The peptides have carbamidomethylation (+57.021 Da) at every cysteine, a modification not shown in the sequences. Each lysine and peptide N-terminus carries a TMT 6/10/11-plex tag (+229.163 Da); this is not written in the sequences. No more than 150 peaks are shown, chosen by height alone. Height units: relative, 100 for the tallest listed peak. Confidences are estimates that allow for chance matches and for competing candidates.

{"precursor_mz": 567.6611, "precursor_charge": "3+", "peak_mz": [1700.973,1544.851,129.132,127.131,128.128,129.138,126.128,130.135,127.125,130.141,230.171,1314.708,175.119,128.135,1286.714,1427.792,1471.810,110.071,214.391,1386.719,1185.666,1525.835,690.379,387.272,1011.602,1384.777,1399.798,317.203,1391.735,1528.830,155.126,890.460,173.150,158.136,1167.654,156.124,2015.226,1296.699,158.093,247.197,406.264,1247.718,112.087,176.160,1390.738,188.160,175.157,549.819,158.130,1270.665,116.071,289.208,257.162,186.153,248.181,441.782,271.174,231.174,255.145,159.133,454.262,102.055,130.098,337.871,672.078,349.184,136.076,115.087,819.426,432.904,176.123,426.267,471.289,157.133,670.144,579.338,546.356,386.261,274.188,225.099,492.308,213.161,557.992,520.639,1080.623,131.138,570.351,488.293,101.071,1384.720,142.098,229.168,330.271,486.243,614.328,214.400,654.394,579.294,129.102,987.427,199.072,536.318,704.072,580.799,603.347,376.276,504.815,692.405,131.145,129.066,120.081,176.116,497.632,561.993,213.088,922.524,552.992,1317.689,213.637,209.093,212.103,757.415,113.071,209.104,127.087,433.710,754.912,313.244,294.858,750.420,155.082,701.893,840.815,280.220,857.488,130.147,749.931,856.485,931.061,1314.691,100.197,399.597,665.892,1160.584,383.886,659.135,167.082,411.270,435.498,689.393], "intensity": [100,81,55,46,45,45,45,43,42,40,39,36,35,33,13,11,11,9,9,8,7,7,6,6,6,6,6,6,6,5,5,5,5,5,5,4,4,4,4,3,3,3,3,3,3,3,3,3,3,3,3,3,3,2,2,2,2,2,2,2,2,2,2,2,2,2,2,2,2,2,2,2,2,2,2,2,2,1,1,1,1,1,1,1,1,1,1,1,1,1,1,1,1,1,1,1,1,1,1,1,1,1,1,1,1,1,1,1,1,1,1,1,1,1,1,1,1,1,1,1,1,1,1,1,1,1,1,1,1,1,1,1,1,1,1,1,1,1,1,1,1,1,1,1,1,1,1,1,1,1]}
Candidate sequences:
1. SHKAESSELVR	99%
Share of listed intensity explained: 74%; Cleavages seen: 10 of 10; Source protein: Transmembrane prolyl 4-hydroxylase (P4HTM, Q9NXG6); Precursor neutral mass: 1699.961 Da; Stretches of unproven order: none
Peak identities: 102.055 (imm E), 110.071 (imm H), 112.087 (imm R-NH3), 126.128 (reporter ion), 127.125 (reporter ion), 127.131 (reporter ion), 128.128 (reporter ion), 128.135 (reporter ion), 129.132 (reporter ion), 129.138 (reporter ion), 130.135 (reporter ion), 130.141 (reporter ion), 130.147 (reporter ion), 131.138 (reporter ion), 131.145 (reporter ion), 158.093 (y1-NH3), 175.119 (y1), 176.123 (y1 iso1), 230.171 (cleaved tag), 231.174 (cleaved tag iso1), 257.162 (y2-NH3), 274.188 (y2), 289.208 (a1), 317.203 (b1), 387.272 (y3), 406.264 (b3(2+)), 426.267 (a2), 441.782 (b4(2+)), 454.262 (b2), 549.819 (b6(2+)), 603.347 (y5), 690.379 (y6), 819.426 (y7), 890.460 (y8), 1011.602 (b5), 1080.623 (b6-H2O), 1167.654 (b7-H2O), 1185.666 (b7), 1247.718 (y9), 1286.714 (a8), 1296.699 (b8-H2O), 1314.708 (b8), 1384.777 (y10), 1399.798 (a9), 1427.792 (b9), 1700.973 (parent)

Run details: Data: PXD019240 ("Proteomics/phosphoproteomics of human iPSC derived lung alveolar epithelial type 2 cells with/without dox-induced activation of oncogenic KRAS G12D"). Source species: Homo sapiens. Sample conditions: strain: iPSC line with NKX2-1 GFP and SFTPC tdTomato reporters; material: iPSC-derived alveolar epithelial type 2 cells; genotype: doxycycline-inducible KRAS G12D in AAVS1; extract: whole proteome; tmt mix: doxycycline vs vehicle. Proteins were proteolysed with trypsin. The experiment used Q Exactive HF-X as its mass spectrometer. Peaks come from MaxQuant's processed lists, in which most multiply charged fragments are given as 1+.